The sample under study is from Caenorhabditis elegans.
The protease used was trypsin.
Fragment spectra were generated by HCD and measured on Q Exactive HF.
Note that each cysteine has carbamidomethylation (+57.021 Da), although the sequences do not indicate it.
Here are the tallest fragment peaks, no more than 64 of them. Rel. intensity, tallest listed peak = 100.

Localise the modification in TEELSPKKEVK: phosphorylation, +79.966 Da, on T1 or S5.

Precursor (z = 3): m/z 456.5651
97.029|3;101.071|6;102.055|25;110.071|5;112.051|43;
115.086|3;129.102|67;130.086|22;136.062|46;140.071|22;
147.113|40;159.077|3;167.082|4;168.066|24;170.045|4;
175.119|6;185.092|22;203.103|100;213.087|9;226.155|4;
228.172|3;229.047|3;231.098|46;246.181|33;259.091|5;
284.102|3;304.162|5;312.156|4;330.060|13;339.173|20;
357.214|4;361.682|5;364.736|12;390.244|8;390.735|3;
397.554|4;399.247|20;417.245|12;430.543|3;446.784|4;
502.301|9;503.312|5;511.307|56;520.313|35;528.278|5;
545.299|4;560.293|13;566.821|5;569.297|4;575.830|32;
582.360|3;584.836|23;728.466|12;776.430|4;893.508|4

The modified residue is S5: TEELS(ph)PKKEVK. The site that agrees with b2 at 231.098 and y9^2 at 569.297 is S5 and not T1.

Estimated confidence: 0.99
Explained peaks: Imm-E 102.055, y1-H2O 129.102, y1-NH3 130.086, y1 147.113, a2 203.103, b2-H2O 213.087, internal PK 226.155, y2-H2O 228.172, b2 231.098, y2 246.181, internal EE 259.091, y3-H2O 357.214, y6^2 364.736, y7-H3PO4^2 399.247, y9-H3PO4^2 520.313, y9-H2O^2 560.293, y9^2 569.297, internal PKKEV 582.360, y10-H3PO4^2 584.836, y6 728.466